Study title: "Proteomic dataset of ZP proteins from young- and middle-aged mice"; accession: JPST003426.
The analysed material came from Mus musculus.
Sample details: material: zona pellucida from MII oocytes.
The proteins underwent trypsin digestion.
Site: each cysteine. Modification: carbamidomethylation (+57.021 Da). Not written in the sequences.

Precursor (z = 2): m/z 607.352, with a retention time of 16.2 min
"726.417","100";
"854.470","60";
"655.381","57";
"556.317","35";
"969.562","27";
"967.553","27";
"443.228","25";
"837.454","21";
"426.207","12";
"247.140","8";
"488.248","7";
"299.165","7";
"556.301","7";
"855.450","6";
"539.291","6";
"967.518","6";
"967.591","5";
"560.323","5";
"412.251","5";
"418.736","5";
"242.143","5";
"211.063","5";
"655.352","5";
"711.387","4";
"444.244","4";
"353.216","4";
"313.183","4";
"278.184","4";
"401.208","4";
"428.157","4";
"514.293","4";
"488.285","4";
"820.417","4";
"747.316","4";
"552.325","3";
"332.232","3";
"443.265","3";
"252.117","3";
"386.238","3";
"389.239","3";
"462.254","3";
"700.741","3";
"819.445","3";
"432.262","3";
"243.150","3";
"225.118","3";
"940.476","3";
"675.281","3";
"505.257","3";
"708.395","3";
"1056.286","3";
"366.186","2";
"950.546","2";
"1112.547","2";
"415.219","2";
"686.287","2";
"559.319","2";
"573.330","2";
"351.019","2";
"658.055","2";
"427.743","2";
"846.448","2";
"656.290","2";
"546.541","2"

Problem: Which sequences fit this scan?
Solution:
#1 VFIQAVLPNGR (secure)

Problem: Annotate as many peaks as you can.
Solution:
y7	726.417
y8	854.470
y6	655.381
y5	556.317
y9	967.553
y4	443.228
y8-NH3	837.454
y4-NH3	426.207
b2	247.140
y5-NH3	539.291
IQAV internal	412.251
IQA internal	313.183
b4	488.285
a3	332.232
y9-NH3	950.546
b5	559.319
y8 2+	427.743

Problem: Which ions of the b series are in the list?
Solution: b2, b4 and b5.

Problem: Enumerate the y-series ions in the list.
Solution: y4, y5, y6, y7, y8 and y9.